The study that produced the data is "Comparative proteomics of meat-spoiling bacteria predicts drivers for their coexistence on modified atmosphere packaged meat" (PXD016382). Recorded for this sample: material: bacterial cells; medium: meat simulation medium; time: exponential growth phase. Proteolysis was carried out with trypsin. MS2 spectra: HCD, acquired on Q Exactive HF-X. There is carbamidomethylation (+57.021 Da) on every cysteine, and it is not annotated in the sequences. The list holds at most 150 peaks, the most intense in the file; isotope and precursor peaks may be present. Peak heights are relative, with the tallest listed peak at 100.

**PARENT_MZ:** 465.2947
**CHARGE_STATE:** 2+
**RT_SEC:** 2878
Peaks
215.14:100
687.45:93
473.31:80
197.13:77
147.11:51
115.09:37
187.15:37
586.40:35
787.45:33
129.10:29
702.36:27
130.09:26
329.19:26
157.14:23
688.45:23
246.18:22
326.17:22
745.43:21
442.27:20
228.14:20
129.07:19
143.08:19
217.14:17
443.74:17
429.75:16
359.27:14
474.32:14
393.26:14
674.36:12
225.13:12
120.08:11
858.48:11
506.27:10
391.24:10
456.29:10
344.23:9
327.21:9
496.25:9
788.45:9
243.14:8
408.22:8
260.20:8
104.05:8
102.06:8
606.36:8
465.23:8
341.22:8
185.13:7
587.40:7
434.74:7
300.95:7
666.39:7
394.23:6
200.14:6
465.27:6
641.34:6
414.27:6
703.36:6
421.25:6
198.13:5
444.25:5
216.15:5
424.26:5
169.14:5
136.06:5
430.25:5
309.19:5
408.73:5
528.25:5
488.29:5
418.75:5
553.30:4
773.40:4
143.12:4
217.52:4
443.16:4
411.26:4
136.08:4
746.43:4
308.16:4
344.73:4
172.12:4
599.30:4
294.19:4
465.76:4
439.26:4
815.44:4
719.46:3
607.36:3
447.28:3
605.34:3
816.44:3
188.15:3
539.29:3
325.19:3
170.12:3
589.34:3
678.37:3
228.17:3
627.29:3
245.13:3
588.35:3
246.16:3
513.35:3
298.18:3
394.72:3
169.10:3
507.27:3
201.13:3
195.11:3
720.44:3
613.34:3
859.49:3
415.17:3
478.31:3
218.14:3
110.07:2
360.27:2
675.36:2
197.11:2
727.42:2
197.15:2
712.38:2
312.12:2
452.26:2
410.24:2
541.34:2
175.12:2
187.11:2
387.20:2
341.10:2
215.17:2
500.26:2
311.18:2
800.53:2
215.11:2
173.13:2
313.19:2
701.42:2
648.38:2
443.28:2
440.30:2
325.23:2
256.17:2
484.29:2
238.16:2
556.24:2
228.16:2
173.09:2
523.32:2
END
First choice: EITINLVK - very high
Mods: none | Formula: C42H76N10O13 | Theoretical neutral mass: 928.5593 Da | Mass error: +16.7 ppm | Explained intensity: 44% | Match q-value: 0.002
Labelled peaks: 102.06 a1 | 129.10 y1-H2O | 130.09 y1-NH3 | 147.11 y1 | 215.14 a2 | 216.15 a2 isotope | 225.13 b2-H2O | 228.17 y2-H2O | 243.14 b2 | 246.18 y2 | 311.18 int. TIN-H2O | 326.17 b3-H2O | 329.19 int. TIN | 341.22 int. INL | 344.23 y6(2+) | 344.73 y6(2+) isotope | 359.27 y3 | 360.27 y3 isotope | 439.26 b4-H2O | 440.30 int. INLV | 442.27 int. ITIN | 443.28 int. ITIN isotope | 456.29 precursor-H2O(2+) | 473.31 y4 | 474.32 y4 isotope | 553.30 b5-H2O | 586.40 y5 | 666.39 b6-H2O | 687.45 y6 | 688.45 y6 isotope | 800.53 y7